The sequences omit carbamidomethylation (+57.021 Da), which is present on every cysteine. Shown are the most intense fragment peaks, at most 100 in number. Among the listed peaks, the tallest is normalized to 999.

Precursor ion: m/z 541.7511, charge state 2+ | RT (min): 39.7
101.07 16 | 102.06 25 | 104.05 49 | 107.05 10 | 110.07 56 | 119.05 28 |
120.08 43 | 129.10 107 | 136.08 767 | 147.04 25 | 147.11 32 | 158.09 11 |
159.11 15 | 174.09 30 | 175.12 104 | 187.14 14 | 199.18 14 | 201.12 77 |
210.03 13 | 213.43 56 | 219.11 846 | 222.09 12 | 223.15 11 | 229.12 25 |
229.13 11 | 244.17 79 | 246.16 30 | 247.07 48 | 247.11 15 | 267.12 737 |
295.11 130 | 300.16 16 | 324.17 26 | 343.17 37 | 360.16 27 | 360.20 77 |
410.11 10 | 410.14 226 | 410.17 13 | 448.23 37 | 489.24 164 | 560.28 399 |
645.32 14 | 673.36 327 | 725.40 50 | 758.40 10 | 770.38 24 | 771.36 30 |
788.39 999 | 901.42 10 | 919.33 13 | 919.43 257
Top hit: YMDLAENAR [0.99]
PTMs: none | Chemical formula: C45H71N13O16S | Matched intensity: 74%
Interpreted peaks: 102.06: imm(E); 104.05: imm(M); 136.08: imm(Y); 158.09: y1-NH3; 175.12: y1; 201.12: int DL-CO; 229.12: int DL; 229.13: y2-NH3; 246.16: y2; 247.07: int MD; 267.12: a2; 295.11: b2; 300.16: int DLA; 343.17: y3-NH3; 360.16: int MDL; 360.20: y3; 410.14: b3; 489.24: y4; 560.28: y5; 673.36: y6; 770.38: y7-H2O; 771.36: y7-NH3; 788.39: y7; 901.42: y8-H2O; 919.43: y8

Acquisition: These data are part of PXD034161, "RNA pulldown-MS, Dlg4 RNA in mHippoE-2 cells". The specimen is from Mus musculus. The proteins had been digested by trypsin. Instrument used: Q Exactive HF.